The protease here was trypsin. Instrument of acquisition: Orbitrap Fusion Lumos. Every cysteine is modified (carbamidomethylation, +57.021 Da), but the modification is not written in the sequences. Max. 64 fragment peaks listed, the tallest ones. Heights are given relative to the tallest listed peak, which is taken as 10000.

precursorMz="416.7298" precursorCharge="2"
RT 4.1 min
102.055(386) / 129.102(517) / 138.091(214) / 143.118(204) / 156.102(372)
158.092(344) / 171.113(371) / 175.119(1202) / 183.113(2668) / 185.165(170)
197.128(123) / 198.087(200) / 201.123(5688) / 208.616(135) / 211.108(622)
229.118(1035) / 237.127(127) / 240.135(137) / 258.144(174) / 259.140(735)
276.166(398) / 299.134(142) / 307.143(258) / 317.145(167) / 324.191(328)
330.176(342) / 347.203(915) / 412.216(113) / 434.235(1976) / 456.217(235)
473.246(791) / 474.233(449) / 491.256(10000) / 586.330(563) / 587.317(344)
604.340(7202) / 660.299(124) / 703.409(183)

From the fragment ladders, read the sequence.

The precursor has m/z 416.7298 and charge 2+, which gives a neutral mass of 831.445 Da.

Here is the y series, read from the C-terminus and starting from water plus a proton (19.018):
y1 175.119: +156.101 = R
y2 276.166: +101.047 = T
y3 347.203: +71.037 = A
y4 434.235: +87.032 = S
y5 491.256: +57.021 = G
y6 604.340: +113.084 = L/I
y7 703.409: +99.069 = V
Whole peptide (MH+) minus the last y ion: 129.04 = E

Result: EVLGSATR, 831.445 Da (calculated). Note that the steps do not separate L from I.

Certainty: 0.99
Fragment assignments:
mz,ion
102.055,a1
143.118,int(LG-CO)
158.092,y1-NH3
171.113,int(LG)
175.119,y1
201.123,a2
208.616,y4-H2O 2+
211.108,b2-H2O
229.118,b2
237.127,y5-H2O 2+
240.135,int(LGS-H2O)
258.144,int(LGS)
259.140,y2-NH3
276.166,y2
317.145,int(GSAT)
324.191,b3-H2O
330.176,y3-NH3
347.203,y3
434.235,y4
473.246,y5-H2O
474.233,y5-NH3
491.256,y5
586.330,y6-H2O
587.317,y6-NH3
604.340,y6
703.409,y7